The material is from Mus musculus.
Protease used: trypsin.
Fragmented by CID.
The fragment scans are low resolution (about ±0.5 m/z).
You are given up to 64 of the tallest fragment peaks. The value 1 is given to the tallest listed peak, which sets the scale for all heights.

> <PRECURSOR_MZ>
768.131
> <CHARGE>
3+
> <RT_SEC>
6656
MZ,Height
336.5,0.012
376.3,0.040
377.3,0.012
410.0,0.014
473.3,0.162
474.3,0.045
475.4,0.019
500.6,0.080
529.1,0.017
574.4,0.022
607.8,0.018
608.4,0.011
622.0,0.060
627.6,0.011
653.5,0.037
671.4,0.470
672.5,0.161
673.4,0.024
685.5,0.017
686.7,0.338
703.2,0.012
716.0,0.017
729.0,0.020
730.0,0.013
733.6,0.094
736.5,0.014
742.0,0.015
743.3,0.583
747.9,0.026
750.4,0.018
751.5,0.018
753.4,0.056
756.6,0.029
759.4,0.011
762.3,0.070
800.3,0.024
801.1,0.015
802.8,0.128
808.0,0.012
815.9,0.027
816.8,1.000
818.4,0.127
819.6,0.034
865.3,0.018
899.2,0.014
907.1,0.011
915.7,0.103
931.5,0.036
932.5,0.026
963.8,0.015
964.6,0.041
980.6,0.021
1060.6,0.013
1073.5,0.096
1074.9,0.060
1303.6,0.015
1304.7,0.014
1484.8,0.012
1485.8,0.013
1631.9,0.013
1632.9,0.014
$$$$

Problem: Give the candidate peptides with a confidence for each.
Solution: [+229.1629]-IGK[+229.1629]LEGWELFPTPK[+229.1629] [99%]

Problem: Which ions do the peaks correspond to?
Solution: 376.3 -> y1, 377.3 -> y1+i, 473.3 -> y2, 474.3 -> y2+i, 500.6 -> b5^2, 574.4 -> y3, 622.0 -> b7^2, 653.5 -> y4-H2O, 671.4 -> y4, 672.5 -> y4+i, 686.7 -> b8^2, 743.3 -> b9^2, 762.3 -> parent-H2O^3, 816.8 -> b10^2, 818.4 -> y5, 819.6 -> y5+i, 915.7 -> b12^2, 931.5 -> y6, 932.5 -> y6+i, 964.6 -> b13^2, 980.6 -> y13^2, 1060.6 -> y7

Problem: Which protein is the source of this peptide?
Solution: NADH dehydrogenase [ubiquinone] 1 alpha subcomplex subunit 11 (Ndufa11, Q9D8B4), residues 127 to 140.

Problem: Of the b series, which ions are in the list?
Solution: b5, b7, b8, b9, b10, b12 and b13.